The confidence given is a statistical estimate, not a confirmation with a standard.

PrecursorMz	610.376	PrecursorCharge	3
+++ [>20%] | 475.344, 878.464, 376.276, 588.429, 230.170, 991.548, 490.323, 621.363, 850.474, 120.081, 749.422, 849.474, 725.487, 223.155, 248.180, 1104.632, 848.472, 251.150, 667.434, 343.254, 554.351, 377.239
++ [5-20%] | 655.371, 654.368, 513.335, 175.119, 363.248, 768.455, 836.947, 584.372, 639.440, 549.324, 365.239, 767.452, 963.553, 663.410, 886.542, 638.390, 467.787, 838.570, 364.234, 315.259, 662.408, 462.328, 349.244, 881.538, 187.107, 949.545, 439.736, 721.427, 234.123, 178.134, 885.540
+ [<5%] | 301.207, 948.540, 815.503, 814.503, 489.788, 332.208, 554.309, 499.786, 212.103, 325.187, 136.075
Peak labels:
376.276	y1 +K(tmt)
475.344	y2 +V
588.429	y3 +I
725.487	y4 +H
363.248	y4²⁺
838.570	y5 +L
377.239	b1 +(tmt)-F
490.323	b2 +I
621.363	b3 +M
749.422	b4 +Q
878.464	b5 +E
991.548	b6 +L
1104.632	b7 +L
349.244	a1
462.328	a2
721.427	a4
850.474	a5
963.553	a6
223.155	int. LH-CO
251.150	int. LH
364.234	int. LLH
120.081	Imm-F
230.170	tag ion
Peptide call: (tmt)-FIMQELLHIVK(tmt) (confident, 99%)
Intensity explained: 66%; Neutral mass: 1828.106 Da; Residues whose order the peaks leave open: none

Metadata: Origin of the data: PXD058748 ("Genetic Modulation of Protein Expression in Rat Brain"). The sample comes from Rattus norvegicus. Conditions of this sample: material: whole brain. Proteins were cut into peptides with trypsin. These are HCD spectra acquired on Orbitrap Fusion.